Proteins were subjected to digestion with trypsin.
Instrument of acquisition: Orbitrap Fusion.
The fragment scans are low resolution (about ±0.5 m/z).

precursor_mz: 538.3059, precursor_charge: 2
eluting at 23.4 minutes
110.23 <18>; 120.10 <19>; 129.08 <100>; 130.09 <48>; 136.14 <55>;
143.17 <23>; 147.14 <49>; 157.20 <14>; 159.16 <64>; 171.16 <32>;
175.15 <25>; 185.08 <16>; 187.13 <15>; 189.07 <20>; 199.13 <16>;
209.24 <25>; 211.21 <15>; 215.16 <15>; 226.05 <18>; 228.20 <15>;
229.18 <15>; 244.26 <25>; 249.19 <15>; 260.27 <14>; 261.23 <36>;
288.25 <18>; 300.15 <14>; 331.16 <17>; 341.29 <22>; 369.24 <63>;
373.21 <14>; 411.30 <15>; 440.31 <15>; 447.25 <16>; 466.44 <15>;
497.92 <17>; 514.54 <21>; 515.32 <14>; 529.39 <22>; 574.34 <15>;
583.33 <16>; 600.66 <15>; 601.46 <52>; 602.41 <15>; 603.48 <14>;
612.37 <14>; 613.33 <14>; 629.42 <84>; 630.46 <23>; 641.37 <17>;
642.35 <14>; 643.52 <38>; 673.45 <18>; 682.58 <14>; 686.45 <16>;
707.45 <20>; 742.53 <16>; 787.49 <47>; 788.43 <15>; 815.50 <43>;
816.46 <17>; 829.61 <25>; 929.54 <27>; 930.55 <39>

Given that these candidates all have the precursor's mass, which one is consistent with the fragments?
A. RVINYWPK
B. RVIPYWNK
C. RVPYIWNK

Final answer: B, RVIPYWNK. Matched fragment ions of the b and y series: 5 for A, 9 for B and 6 for C.

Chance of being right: 98%
Assigned peaks:
129.08 a1+ or y1-H2O+
136.14 immonium Y
147.14 y1+
159.16 immonium W
228.20 a2+
261.23 y2+
341.29 a3+
369.24 b3+
447.25 y3+
466.44 b4+
529.39 precursor-H2O++
612.37 b5-NH3+
629.42 b5+
630.46 b5+ iso1
707.45 y5+
815.50 b6+
816.46 b6+ iso1
929.54 b7+